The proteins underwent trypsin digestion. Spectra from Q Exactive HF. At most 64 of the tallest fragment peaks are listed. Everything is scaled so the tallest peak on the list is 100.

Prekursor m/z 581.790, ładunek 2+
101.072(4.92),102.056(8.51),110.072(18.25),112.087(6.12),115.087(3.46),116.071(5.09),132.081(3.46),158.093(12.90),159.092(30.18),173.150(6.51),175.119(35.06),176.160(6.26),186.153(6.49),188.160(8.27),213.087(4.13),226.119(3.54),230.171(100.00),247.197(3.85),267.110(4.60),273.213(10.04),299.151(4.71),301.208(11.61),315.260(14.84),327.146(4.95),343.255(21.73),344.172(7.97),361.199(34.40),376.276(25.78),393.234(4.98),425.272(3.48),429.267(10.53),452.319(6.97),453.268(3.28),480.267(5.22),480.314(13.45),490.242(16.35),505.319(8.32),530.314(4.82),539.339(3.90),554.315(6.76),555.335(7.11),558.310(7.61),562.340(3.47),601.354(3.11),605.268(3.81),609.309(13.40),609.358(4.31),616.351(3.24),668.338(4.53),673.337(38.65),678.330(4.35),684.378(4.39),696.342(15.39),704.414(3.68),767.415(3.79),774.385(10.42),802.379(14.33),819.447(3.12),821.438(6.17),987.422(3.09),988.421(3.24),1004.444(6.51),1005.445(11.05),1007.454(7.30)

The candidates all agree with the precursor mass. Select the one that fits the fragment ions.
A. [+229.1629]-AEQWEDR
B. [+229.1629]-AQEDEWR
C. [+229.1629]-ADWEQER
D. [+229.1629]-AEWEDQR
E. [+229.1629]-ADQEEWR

Answer: B, [+229.1629]-AQEDEWR.

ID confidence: high, 99%
What each peak is:
101.072  immonium Q
102.056  immonium E
112.087  immonium R-NH3
158.093  y1-NH3
159.092  immonium W
175.119  y1
230.171  cleaved tag
273.213  a1
301.208  b1
344.172  y2-NH3
361.199  y2
429.267  b2
490.242  y3
530.314  a3
558.310  b3
605.268  y4
673.337  b4
774.385  a5
802.379  b5